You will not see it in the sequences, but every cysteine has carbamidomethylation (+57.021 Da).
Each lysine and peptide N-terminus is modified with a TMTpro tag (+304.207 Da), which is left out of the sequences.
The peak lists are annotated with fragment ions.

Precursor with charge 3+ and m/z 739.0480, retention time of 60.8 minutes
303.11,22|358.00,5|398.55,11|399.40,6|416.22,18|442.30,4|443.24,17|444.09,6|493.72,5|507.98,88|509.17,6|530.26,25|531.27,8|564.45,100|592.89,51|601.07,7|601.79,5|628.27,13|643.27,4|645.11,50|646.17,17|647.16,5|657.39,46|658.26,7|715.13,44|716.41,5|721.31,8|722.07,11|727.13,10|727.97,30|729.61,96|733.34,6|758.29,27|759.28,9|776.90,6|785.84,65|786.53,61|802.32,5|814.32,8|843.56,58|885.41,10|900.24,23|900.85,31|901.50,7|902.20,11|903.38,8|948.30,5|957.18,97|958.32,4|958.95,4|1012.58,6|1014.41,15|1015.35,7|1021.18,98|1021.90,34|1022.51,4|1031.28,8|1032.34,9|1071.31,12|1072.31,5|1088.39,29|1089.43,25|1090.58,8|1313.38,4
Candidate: unknown

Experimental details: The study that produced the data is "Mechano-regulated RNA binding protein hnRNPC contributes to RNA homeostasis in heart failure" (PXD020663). Sample: Homo sapiens. The study asks how extracellular matrix remodelling in heart failure changes the RNA-binding protein hnRNPC, its localisation to the sarcomeric Z-disk, and alternative splicing. The proteomics part uses hnRNPC immunoprecipitation and TMT-labelled quantitative proteomics. Protease used: trypsin. MS instrument: Orbitrap Fusion Lumos | fragmentation: CID. Fragments were measured at unit resolution, so match them within 0.5 m/z.